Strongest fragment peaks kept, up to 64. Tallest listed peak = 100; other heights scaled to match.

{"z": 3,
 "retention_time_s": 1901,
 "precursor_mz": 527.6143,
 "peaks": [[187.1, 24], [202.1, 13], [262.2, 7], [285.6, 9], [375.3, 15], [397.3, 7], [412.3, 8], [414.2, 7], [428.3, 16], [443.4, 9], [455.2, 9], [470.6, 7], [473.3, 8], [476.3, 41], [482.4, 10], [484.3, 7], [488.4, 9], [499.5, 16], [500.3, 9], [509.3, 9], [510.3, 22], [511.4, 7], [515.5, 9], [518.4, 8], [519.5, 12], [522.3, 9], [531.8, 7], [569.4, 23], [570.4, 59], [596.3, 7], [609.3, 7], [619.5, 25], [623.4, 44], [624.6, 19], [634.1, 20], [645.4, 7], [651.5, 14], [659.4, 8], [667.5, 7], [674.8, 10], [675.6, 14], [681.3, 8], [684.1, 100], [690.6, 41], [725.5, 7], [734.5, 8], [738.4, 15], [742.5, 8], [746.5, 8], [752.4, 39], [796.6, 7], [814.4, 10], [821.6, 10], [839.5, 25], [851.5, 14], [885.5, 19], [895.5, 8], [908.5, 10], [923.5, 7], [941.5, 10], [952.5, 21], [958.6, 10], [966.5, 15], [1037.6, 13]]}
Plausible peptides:
- SNIEK[Carbamidomethyl]LSEFTLSR (confidence 60%)
- SNIE[Carbamidomethyl]KLSEFTLSR (confidence 30%)
Annotation under the best match: y2 262.2 | y3 375.3 | y4 476.3 | y5 623.4 | y6 752.4 | y7 839.5 | y8 952.5 | y9(2+) 569.4 | y10(2+) 634.1 | y11(2+) 690.6 | b2 202.1 | b6 742.5 | b8 958.6 | y6-H2O 734.5 | b6-NH3 725.5 | b8-NH3 941.5 | b11-H2O(2+) 651.5 | y5+i 624.6

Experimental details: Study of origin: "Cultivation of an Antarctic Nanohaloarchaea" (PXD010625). Sample conditions: run type: fraction series; organism: Candidatus Nanohaloarchaeum antarcticus with Halorubrum lacusprofundi (enrichment co-culture); material: cells (whole cell protein extract); extract: SDS-PAGE gel slice, in-gel trypsin digest; fraction: gel slice 95-175 kDa. The peptides come from proteins digested with trypsin. What were the spectra measured on? Orbitrap Fusion Lumos. The fragment scans are low resolution (about ±0.5 m/z).